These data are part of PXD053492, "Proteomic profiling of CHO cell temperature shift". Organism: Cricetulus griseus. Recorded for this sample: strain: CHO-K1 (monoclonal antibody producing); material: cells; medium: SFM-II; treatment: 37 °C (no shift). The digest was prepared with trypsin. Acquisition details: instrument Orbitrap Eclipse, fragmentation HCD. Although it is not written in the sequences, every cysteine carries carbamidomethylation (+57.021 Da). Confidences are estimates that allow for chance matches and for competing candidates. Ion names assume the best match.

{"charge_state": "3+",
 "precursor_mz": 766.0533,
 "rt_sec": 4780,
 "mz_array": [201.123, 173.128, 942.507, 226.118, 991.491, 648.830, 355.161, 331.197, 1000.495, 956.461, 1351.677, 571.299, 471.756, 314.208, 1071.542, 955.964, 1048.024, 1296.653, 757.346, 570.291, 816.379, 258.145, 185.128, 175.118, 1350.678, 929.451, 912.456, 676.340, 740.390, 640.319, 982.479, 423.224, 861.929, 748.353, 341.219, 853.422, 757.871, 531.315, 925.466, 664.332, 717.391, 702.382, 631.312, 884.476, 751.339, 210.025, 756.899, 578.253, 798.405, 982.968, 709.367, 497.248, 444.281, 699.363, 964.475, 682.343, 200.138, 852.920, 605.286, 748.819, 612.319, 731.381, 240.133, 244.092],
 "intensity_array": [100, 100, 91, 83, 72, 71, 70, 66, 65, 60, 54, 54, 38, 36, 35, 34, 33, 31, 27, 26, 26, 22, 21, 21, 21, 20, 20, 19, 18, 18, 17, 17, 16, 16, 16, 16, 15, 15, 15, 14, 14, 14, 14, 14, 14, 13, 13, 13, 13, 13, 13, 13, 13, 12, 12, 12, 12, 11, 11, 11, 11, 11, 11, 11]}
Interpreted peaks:
331.197 y3
355.161 PQE internal
423.224 y7++
444.281 y4
471.756 y8++
531.315 y5
640.319 y11-NH3++
648.830 y11++
709.367 PQWSLP internal
717.391 y6
816.379 b7
925.466 y8-NH3
929.451 b8
942.507 y8
982.479 b9-H2O
1000.495 b9
1071.542 y9
1296.653 y11
1350.678 y12-NH3
Sequence: DSVQKEELAPQEPQWSLPSK - 99%
Molecular formula: C101H158N26O35
Share of listed intensity explained: 36%
Bond coverage: 10 of 19
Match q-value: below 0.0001
Protein: MAP7 domain-containing protein 1 isoform X2 (Map7d1, A0A9J7FCK6)
Location: 759-778
Organism: Cricetulus griseus